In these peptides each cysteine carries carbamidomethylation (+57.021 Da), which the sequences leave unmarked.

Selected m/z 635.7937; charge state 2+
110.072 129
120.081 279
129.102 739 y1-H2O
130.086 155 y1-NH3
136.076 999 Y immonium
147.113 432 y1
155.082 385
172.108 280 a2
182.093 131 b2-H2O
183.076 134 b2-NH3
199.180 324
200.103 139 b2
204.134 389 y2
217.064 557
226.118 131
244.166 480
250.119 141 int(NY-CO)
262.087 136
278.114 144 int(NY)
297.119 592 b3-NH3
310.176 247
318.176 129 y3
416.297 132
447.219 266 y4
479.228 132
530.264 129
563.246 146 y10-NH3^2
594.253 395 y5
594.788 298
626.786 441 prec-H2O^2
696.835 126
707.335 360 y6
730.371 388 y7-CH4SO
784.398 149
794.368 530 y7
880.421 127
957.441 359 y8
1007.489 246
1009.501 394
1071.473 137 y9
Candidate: QANYSLM(+15.99)ENGK
Certainty: firm, 99%
PTMs: oxidation on M7 | Molecular formula: C52H83N15O20S | Precursor mass error: +5.4 ppm | Matched intensity: 63% | Source protein: Apolipoprotein D (APOD, P05090) | Protein positions: 63-73 | Measured neutral mass: 1269.573 Da | Stretches of unproven order: Q1-A2

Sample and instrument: Sample from Homo sapiens. Fragmentation was done with HCD.